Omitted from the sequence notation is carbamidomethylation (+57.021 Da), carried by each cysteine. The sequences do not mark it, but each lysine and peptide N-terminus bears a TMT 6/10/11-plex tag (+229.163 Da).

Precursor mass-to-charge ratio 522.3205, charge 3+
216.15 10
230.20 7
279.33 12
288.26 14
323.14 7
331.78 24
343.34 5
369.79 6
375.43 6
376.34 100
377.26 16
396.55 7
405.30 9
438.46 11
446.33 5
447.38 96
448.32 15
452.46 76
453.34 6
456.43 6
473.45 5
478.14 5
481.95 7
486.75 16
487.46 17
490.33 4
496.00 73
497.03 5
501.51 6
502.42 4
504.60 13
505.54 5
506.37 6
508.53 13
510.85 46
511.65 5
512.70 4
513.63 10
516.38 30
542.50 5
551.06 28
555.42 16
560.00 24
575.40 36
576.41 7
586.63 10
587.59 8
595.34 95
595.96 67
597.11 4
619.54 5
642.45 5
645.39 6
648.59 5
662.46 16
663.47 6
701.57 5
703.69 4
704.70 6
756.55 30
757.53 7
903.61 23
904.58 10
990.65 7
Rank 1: LIVSNFSQAK
Match probability: 99%
Modifications: only the fixed ones | Chemical formula: C66[13C]8H123N15[15N]2O19 | Share of listed intensity explained: 72% | Cleavages seen: 8 of 9 | Species: Homo sapiens | Neutral mass: 1563.940 Da
Annotation: y1 (376.34) | y2 (447.38) | y3 (575.40) | y3++ (288.26) | y4 (662.46) | y4++ (331.78) | y5++ (405.30) | b1 (343.34) | b2 (456.43) | b4 (642.45) | b5 (756.55) | b6 (903.61) | b6++ (452.46) | b7 (990.65) | b7++ (496.00) | b8++ (560.00) | b9++ (595.34) | y4-NH3 (645.39) | b2-H2O (438.46) | b5-H2O++ (369.79) | b7-H2O++ (486.75) | b8-H2O++ (551.06) | b9-H2O++ (586.63) | b3 or y8++ (555.42) | p-H2O+++ (516.38) | y1 isotope (377.26) | y2 isotope (448.32) | y3 isotope (576.41) | y4 isotope (663.47) | b5 isotope (757.53) | b6 isotope (904.58)

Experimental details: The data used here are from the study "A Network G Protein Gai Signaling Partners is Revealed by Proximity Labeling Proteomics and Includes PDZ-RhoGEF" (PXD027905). Sample organism: Homo sapiens. Proteolysis was carried out with trypsin. Spectra were recorded on Orbitrap Fusion using CID fragmentation. Fragment m/z values are accurate only to about 0.5.